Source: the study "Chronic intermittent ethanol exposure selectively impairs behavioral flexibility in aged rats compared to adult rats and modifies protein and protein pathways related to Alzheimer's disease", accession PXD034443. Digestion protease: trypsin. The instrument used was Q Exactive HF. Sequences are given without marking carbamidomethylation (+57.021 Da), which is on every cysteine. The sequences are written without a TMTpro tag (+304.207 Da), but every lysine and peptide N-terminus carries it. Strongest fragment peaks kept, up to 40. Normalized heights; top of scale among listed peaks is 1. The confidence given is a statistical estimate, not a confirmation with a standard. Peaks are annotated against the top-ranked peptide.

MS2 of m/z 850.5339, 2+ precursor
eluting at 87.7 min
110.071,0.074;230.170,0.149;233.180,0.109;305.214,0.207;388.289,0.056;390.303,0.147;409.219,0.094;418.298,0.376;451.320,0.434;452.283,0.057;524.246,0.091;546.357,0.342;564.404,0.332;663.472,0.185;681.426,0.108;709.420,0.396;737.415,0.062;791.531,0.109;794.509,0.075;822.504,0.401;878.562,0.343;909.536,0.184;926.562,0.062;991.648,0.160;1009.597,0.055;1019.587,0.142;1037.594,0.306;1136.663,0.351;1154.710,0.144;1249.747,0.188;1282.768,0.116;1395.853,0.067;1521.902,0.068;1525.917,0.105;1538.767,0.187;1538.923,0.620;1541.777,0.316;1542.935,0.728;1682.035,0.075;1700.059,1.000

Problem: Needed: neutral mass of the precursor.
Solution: The expression (m/z − 1.00728) × 2 evaluates to 1699.053 Da.

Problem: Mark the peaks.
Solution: [(451.320, "y1+"), (564.404, "y2+"), (663.472, "y3+"), (791.531, "y4+"), (878.562, "y5+"), (991.648, "y6+"), (1154.710, "y7+"), (1282.768, "y8+"), (418.298, "b1+"), (546.357, "b2+"), (709.420, "b3+"), (822.504, "b4+"), (909.536, "b5+"), (1037.594, "b6+"), (1136.663, "b7+"), (1249.747, "b8+"), (1019.587, "b6-H2O+"), (390.303, "a1+"), (681.426, "a3+"), (794.509, "a4+"), (1009.597, "a6+"), (1700.059, "precursor+"), (305.214, "whole tag")]

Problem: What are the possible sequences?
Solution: LQYLSQVLK
Chance of being right: 99%

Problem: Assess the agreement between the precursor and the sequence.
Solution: The computed m/z is 850.5337; the error is therefore +0.2 ppm.